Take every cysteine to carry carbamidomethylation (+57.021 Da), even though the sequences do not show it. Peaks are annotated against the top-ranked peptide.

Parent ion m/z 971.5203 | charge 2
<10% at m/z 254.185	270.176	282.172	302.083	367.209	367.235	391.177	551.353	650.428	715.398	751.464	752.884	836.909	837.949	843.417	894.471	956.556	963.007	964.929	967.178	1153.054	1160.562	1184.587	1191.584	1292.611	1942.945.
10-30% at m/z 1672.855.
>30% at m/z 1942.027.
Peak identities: [(270.176, "b3+"), (367.235, "b4+"), (391.177, "y3+"), (551.353, "b6+"), (650.428, "b7+"), (751.464, "b8+"), (752.884, "y13++"), (963.007, "prec-NH3++"), (1191.584, "y10+"), (1292.611, "y11+"), (1672.855, "y15+"), (1942.027, "prec+")]
Rank 1: GVIPALVTPFRDGEVDEK [good, 90%]
Theoretical neutral mass: 1941.0207 Da
Matched intensity: 83%
Backbone bonds with an ion: 7 of 17
Taxon: Caulobacter vibrioides

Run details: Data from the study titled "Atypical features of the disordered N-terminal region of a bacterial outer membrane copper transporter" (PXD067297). The sample under study is from Caulobacter vibrioides NA1000. Sample conditions: strain: NA1000; medium: PYE. Digestion protease: trypsin. The instrument in this experiment was timsTOF Pro.